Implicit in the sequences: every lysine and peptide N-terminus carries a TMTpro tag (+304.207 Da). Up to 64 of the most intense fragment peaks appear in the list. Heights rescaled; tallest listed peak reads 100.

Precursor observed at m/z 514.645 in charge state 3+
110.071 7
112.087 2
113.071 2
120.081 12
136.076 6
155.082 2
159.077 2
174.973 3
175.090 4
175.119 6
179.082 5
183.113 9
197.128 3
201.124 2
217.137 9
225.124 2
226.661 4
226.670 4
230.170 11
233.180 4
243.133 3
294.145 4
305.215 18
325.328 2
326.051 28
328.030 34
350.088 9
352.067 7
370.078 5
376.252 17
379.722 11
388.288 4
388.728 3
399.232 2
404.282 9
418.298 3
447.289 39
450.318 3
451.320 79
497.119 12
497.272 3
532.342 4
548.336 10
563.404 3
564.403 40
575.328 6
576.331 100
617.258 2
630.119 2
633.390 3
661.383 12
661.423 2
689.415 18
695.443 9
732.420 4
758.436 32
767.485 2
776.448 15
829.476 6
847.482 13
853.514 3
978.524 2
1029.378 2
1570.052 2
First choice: AAEISAMLK
Certainty: confident, 99%
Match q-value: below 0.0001
Protein: Ribonucleases P/MRP protein subunit POP1 (POP1, Q99575)
Location: 112-120
Neutral mass: 1540.913 Da
Order not shown by the fragments: none
Interpreted peaks: 159.077 is internal SA, 183.113 is internal IS-H2O, 201.124 is internal IS, 225.124 is internal EI-H2O, 243.133 is internal EI, 305.215 is whole tag, 376.252 is b1, 447.289 is b2, 451.320 is y1, 548.336 is a3, 564.403 is y2, 575.328 is y8-NH3^2+, 576.331 is b3, 661.423 is a4, 689.415 is b4, 695.443 is y3, 758.436 is b5-H2O, 776.448 is b5, 829.476 is b6-H2O, 847.482 is b6, 853.514 is y5, 978.524 is b7

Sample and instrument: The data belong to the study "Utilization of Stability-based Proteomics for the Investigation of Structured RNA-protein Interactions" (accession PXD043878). Material from Homo sapiens was analysed. Experimental condition: strain: LNCaP; material: nuclear lysate. Protein digestion was performed with trypsin. Acquired on Orbitrap Exploris 480 with HCD.